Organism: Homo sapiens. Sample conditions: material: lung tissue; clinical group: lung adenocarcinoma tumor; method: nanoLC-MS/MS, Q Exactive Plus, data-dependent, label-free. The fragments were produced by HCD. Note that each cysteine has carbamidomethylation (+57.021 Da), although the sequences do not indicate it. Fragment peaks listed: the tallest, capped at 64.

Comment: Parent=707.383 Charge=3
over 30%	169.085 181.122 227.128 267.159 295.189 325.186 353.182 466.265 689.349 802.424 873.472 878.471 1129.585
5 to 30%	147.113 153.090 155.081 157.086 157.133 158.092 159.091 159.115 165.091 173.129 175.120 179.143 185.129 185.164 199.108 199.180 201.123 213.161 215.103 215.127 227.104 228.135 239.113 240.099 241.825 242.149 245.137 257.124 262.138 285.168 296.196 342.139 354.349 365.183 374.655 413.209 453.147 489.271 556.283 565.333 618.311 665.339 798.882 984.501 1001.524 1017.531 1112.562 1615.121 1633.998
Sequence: (pyro)-QAGLLVQNAIQQAIAEQVDK
Confidence in the match: 0.99
Molecular formula: C92H154N26O31
Calculated monoisotopic mass: 2119.1273 Da
Bonds covered: 14 of 19
From protein: PALM2-AKAP2 fusion protein (PALM2AKAP2, Q9Y2D5)
Order not shown by the fragments: Q1-G3, Q7-A9, Q17-V18
Fragment assignments: 147.113 y(1); 155.081 a(2); 157.133 int. AI-CO; 185.129 int. AI; 185.164 int. LV-CO; 213.161 int. LV; 215.103 int. VD; 228.135 int. VQ; 240.099 b(3); 242.149 int. IQ; 245.137 y(4)++; 257.124 int. QQ; 262.138 y(2); 325.186 a(4); 353.182 b(4); 466.265 b(5); 489.271 y(4); 556.283 y(10)-H2O++; 565.333 b(6); 618.311 y(5); 689.349 y(6); 802.424 y(7); 873.472 y(8); 878.471 b(9); 984.501 y(9)-NH3; 1001.524 y(9); 1112.562 y(10)-NH3; 1129.585 y(10)